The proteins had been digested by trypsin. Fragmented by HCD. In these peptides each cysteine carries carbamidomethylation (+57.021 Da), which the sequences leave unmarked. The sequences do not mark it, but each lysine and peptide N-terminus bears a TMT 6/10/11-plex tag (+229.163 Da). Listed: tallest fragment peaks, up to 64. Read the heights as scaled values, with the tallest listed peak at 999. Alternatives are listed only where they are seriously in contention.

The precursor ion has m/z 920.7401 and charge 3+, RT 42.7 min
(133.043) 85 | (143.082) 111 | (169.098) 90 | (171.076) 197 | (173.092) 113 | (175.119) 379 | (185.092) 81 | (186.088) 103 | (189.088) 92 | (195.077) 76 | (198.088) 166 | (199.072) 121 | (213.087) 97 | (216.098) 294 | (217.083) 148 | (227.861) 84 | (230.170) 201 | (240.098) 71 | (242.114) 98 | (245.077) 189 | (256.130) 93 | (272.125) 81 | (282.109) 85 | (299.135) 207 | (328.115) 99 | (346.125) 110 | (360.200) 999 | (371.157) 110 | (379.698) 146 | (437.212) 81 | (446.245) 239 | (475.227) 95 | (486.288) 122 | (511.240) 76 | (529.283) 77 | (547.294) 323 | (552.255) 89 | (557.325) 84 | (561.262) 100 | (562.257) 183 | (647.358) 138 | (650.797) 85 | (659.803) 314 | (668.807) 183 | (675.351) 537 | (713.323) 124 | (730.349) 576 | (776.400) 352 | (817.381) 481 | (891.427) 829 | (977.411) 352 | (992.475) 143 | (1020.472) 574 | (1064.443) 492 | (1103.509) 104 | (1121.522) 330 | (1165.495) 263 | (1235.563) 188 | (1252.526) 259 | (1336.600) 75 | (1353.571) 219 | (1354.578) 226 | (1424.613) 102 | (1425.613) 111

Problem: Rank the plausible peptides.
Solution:
  SETQTDETNTATSTSCSPASDGQR - 0.99

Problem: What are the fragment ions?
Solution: 360.200 -> y3, 891.427 -> b6, 730.349 -> y7, 1020.472 -> b7, 675.351 -> b4, 1064.443 -> y10, 817.381 -> y8, 175.119 -> y1, 776.400 -> b5, 977.411 -> y9, 1121.522 -> b8, 547.294 -> b3, 216.098 -> internal-TN, 1165.495 -> y11, 1252.526 -> y12, 446.245 -> b2, 1354.578 -> y13 isotope, 1353.571 -> y13, 230.170 -> intact tag, 171.076 -> internal-TS-H2O, 245.077 -> internal-DE, 1235.563 -> b9, 562.257 -> y5, 198.088 -> internal-TN-H2O, 217.083 -> internal-TD, 992.475 -> a7, 647.358 -> a4, 713.323 -> y7-NH3, 199.072 -> internal-TD-H2O, 173.092 -> internal-TA, 1425.613 -> y14 isotope, 346.125 -> internal-TDE, 371.157 -> internal-PASD, 1103.509 -> b8-H2O, 186.088 -> internal-GQ, 1424.613 -> y14, 328.115 -> internal-TDE-H2O, 475.227 -> y4, 256.130 -> internal-SPA, 189.088 -> internal-TS, 169.098 -> internal-PA, 133.043 -> Imm-C(cam), 185.092 -> internal-SP, 529.283 -> b3-H2O, 1336.600 -> b10

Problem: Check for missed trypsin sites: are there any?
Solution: No, none.

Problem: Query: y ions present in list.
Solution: y1, y3, y4, y5, y7, y8, y9, y10, y11, y12, y13 and y14.

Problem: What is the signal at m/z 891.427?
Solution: The ion b6 gives the peak at m/z 891.427; it corresponds to the first 6 residues (SETQTD), charge 1+.